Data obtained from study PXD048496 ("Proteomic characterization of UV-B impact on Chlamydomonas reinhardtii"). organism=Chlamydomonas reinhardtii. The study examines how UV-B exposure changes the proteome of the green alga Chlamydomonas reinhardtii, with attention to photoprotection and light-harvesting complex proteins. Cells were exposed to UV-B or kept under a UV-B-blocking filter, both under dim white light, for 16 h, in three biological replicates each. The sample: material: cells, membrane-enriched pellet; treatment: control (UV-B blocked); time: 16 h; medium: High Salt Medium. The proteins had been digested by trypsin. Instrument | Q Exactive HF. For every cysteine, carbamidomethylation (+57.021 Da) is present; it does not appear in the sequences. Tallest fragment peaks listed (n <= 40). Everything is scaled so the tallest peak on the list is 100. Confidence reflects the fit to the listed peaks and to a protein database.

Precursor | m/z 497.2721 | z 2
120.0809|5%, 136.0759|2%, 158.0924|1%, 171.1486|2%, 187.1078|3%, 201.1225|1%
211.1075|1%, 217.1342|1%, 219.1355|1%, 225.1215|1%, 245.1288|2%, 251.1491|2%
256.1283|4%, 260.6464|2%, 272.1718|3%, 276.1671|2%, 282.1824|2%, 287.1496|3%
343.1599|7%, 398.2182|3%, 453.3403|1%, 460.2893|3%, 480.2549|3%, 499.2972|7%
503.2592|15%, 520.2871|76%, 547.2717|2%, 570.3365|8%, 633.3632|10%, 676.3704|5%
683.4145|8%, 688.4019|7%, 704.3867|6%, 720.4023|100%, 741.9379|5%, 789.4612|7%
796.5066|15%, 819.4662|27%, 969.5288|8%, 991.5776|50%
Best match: SSVSIPFTR - near certain
Modifications: none | Formula: C44H72N12O14 | Precursor mass error: +0.6 ppm | Matched intensity: 62% | Backbone bonds with an ion: 5 of 8 | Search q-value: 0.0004 | Protein match: Small ribosomal subunit protein uS8c (rps8, P59775) | Position in protein: 27-35 | Measured neutral mass: 992.530 Da
Annotated peaks:
120.08,imm F
158.09,y(1)-NH3
187.11,int SV
201.12,int SI
217.13,int PF-CO
245.13,int PF
256.13,b(3)-H2O
260.65,y(4)++
276.17,y(2)
343.16,b(4)-H2O
503.26,y(4)-NH3
520.29,y(4)
633.36,y(5)
720.40,y(6)
819.47,y(7)